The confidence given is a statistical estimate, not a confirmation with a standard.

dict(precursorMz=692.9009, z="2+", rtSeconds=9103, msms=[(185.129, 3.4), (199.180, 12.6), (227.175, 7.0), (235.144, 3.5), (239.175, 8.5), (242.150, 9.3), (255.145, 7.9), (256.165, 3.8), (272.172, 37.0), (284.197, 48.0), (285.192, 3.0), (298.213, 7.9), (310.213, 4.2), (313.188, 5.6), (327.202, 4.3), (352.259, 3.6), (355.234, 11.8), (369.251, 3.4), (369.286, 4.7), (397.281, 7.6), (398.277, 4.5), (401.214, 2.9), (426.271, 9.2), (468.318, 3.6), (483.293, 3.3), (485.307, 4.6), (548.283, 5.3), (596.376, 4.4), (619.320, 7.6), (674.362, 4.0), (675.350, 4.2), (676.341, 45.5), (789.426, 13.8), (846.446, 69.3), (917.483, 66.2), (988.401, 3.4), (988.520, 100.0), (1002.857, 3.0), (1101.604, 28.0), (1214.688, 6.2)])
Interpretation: AVLIAAGLGAFEPR
P(correct): 99%
Other candidates: n/a
Elemental formula: C64H105N17O17; Theoretical neutral mass: 1383.7874 Da; Error: -0.1 ppm; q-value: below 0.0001; From protein: Ferredoxin--NADP reductase (CT1512, Q8KCB2); Protein's organism: Chlorobaculum tepidum; Observed mass: 1383.787 Da; Residues the ladder does not order: A1-V2, P13-R14
Annotated peaks: 988.520 [y(10)] | 846.446 [y(8)] | 917.483 [y(9)] | 284.197 [b(3)] | 676.341 [y(6)] | 272.172 [y(2)] | 1101.604 [y(11)] | 789.426 [y(7)] | 199.180 [internal-LI-CO] | 242.150 [internal-AGL] | 255.145 [y(2)-NH3] | 298.213 [internal-LIA] | 397.281 [b(4)] | 619.320 [y(5)] | 227.175 [internal-LI] | 1214.688 [y(12)] | 313.188 [internal-IAAG] | 548.283 [y(4)] | 369.286 [a(4)] | 596.376 [b(7)] | 256.165 [internal-IAA] | 468.318 [b(5)] | 369.251 [internal-LIAA] | 185.129 [internal-IA] | 401.214 [y(3)]

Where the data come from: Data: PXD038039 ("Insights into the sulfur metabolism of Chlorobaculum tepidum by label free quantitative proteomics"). The material is from Chlorobaculum tepidum TLS. Recorded for this sample: material: whole cell lysate; time: 40 hours post incubation. The digesting enzyme was trypsin. The spectra were recorded with HCD fragmentation.